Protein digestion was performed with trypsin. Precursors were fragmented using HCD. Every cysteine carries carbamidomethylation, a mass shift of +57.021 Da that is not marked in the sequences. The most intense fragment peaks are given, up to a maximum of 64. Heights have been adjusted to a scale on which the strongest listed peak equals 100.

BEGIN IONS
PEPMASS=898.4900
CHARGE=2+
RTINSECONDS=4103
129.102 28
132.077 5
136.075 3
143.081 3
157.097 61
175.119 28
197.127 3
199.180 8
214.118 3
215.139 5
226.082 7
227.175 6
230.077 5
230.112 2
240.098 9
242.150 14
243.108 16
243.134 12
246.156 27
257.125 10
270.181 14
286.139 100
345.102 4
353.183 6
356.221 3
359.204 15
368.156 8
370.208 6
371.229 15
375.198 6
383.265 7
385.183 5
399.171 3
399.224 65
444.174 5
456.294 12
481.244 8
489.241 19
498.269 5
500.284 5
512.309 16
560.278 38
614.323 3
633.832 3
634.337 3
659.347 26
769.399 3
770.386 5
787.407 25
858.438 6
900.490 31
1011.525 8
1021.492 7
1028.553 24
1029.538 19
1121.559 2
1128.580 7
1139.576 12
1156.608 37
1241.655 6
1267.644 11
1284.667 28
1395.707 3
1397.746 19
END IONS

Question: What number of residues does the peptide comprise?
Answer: Length: 15 residues.

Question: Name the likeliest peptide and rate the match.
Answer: [+43.0058]-LEILQQQLQVANEAR
Match confidence: very high

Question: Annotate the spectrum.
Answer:
175.119 → y1
246.156 → y2
375.198 → y3
489.241 → y4
560.278 → y5
659.347 → y6
787.407 → y7
900.490 → y8
1028.553 → y9
1156.608 → y10
1284.667 → y11
1397.746 → y12
157.097 → b1
286.139 → b2
399.224 → b3
512.309 → b4
769.399 → y7-H2O
770.386 → y7-NH3
1011.525 → y9-NH3
1139.576 → y10-NH3
1267.644 → y11-NH3
633.832 → y11-H2O++
129.102 → a1
371.229 → a3
199.180 → internal-IL-CO
215.139 → internal-EI-CO
227.175 → internal-IL
242.150 → internal-LQ
243.134 → internal-EI
257.125 → internal-QQ
356.221 → internal-EIL
370.208 → internal-LQQ
385.183 → internal-QQQ
498.269 → internal-LQQQ
634.337 → y11-H2O++ iso1

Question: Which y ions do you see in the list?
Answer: y1, y2, y3, y4, y5, y6, y7, y8, y9, y10, y11 and y12.

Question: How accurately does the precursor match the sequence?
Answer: A theoretical m/z of 898.4867 puts the error at +3.7 ppm.